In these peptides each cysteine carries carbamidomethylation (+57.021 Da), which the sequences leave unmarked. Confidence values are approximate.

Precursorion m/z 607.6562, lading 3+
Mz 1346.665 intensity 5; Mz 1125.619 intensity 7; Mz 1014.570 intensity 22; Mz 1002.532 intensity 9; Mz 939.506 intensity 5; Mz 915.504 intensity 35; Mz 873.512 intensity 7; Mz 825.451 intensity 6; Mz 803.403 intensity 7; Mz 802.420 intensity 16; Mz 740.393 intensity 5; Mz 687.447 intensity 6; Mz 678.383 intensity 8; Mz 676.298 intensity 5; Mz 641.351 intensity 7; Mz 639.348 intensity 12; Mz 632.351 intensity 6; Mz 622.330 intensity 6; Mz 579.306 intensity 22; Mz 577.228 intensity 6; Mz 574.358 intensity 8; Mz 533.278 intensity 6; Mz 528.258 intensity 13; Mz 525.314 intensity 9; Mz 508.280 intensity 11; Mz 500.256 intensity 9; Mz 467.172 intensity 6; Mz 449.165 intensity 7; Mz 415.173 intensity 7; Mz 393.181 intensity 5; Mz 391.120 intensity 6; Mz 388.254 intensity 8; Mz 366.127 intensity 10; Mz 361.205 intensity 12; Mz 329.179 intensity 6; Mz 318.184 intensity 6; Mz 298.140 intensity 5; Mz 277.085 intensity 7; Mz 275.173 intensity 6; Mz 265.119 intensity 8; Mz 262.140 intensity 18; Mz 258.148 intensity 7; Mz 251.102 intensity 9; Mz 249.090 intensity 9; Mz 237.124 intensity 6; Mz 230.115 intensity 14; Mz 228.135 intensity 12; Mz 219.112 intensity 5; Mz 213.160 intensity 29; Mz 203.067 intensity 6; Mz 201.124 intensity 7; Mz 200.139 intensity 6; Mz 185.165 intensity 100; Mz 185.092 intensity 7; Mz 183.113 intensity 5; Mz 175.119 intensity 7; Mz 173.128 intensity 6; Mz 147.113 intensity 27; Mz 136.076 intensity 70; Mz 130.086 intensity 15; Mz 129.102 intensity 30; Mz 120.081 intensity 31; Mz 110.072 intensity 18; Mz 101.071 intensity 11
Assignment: VLSDYTQVLYNHLQK
Certainty: confident
Other contenders: none found
Modified residues: none
Theoretical neutral mass: 1819.9468 Da
Error: -0.0 ppm
Matched intensity: 63%
Cleavages seen: 8 of 14
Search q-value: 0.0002
Species: Rattus norvegicus
Measured neutral mass: 1819.947 Da
Order not fixed by the main ion series: V1-L2, S3-Q7, Y10-N11
Assigned peaks:
ion	m/z
y(1)	147.113
y(2)	275.173
y(3)	388.254
y(4)	525.314
y(6)	802.420
y(7)	915.504
y(8)	1014.570
b(2)	213.160
y(1)-H2O	129.102
y(1)-NH3	130.086
y(2)-NH3	258.148
y(5)-NH3	622.330
a(2)	185.165
LS-CO internal	173.128
LS-H2O internal	183.113
QV-CO internal	200.139
LS internal	201.124
SD internal	203.067
QV internal	228.135
TQ internal	230.115
YT-CO internal	237.124
YT internal	265.119
SDY internal	366.127
YNH internal	415.173
LYNH internal	528.258
imm. Q	101.071
imm. H	110.072
imm. Y	136.076

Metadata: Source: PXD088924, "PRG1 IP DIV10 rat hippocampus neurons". Material from Rattus norvegicus was analysed. Protein cleavage by trypsin. Source instrument: Q Exactive HF-X. Fragments with a clear isotope pattern were recalculated as singly charged ions.